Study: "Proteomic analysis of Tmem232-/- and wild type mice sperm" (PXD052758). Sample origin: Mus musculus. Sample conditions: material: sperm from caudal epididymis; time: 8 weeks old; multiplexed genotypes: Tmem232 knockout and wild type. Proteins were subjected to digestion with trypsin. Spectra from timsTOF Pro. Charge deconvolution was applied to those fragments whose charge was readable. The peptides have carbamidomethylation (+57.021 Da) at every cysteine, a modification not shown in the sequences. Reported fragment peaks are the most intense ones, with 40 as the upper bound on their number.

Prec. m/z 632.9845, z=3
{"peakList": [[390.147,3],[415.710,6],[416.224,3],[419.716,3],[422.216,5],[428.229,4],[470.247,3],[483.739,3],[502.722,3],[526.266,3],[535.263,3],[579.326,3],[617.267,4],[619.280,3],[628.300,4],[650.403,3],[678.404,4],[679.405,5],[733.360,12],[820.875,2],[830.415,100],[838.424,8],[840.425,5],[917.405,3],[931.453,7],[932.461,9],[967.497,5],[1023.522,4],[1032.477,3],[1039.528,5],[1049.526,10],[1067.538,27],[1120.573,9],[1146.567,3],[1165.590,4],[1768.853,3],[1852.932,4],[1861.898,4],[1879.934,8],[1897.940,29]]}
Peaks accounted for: y7 830.415, b9 1067.538, y6 733.360, b9-H2O 1049.526, b7 838.424, y8 931.453, y7++ 415.710, b6 678.404, y5-NH3 617.267, b10-H2O 1146.567, b8++ 483.739, a6 650.403, b7++ 419.716, b5 579.326, y15 1768.853, y14++ 820.875
Interpretation: KKGHQVCQTPVGIECR (confident, 99%)
PTMs: only the fixed ones | Calculated monoisotopic mass: 1895.9458 Da | Bonds covered: 8 of 15 | Protein: Mucin-2 (Muc5b, E9Q5I3)